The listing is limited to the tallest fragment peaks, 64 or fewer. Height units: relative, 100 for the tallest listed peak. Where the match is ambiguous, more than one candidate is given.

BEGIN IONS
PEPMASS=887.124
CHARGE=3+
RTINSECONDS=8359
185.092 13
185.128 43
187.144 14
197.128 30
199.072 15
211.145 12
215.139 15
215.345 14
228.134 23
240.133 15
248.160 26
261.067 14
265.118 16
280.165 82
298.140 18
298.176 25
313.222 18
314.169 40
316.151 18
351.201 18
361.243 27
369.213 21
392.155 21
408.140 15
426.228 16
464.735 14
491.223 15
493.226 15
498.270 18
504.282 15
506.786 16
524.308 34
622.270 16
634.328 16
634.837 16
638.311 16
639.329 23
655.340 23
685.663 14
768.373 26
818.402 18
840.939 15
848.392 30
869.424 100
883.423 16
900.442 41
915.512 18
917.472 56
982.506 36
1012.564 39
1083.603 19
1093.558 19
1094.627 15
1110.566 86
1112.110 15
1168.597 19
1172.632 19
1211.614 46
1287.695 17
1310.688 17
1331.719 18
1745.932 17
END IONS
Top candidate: LAELNNYVPVTAYTGALTEDYITK - 0.99
Elemental formula: C121H187N27O40
Calculated mass: 2658.3429 Da
Bonds covered: 14 of 23
Protein's organism: Sparus aurata
Residues whose order the peaks leave open: L1-A2, L4-N6, P9-Y13, G15-A16, T23-K24
Fragment annotation:
b2 185.128
int. LT-CO 187.144
int. VP 197.128
int. LT 215.139
y2 248.160
int. YT 265.118
int. PVT-H2O 280.165
int. PVT 298.176
b3 314.169
y3 361.243
int. PVTA 369.213
int. NNY 392.155
int. EDY 408.140
int. NNYV 491.223
int. DYIT 493.226
y4 524.308
b6-NH3 638.311
y5 639.329
b6 655.340
y6 768.373
b7 818.402
y7 869.424
b8-NH3 900.442
b8 917.472
y8 982.506
y10 1110.566
y11 1211.614
Apparently also in the isolation window: IGGIGTVPVGRVETGVLKPGMVVTFAPPQLTTEVK, charge 4, m/z 887.75; its peaks: b3 228.134, y8 915.512, y9 1012.564, y10 1083.603, y12 1331.719

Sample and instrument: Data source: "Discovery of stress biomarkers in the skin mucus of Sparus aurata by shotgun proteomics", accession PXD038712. The sample analysed here came from Sparus aurata. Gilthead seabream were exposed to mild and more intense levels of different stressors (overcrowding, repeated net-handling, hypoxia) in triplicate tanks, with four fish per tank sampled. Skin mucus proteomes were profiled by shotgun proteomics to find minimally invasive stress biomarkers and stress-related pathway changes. Proteins were cut into peptides with trypsin. Spectra from Q Exactive.